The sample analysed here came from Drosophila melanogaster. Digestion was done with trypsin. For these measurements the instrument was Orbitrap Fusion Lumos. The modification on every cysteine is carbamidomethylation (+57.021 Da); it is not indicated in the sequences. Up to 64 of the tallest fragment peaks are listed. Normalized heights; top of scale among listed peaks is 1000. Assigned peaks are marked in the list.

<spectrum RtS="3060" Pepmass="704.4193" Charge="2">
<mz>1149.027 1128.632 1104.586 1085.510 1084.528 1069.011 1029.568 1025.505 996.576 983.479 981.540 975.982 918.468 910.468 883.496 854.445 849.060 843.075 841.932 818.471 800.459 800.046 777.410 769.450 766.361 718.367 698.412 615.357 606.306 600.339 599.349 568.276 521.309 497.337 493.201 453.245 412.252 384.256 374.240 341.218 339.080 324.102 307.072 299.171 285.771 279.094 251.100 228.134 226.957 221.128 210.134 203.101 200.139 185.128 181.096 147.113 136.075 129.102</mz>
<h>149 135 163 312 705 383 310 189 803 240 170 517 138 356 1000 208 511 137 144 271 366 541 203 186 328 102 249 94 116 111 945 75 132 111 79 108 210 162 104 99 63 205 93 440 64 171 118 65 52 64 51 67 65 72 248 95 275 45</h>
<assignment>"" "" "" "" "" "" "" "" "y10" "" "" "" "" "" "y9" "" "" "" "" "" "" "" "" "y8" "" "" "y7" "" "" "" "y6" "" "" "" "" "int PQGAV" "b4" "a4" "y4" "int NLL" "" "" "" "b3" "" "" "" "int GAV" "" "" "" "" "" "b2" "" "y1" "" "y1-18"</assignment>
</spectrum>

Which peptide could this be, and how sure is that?
LANLLNAVPQGAVK
Estimated confidence: secure, 99%
Not ruled out: -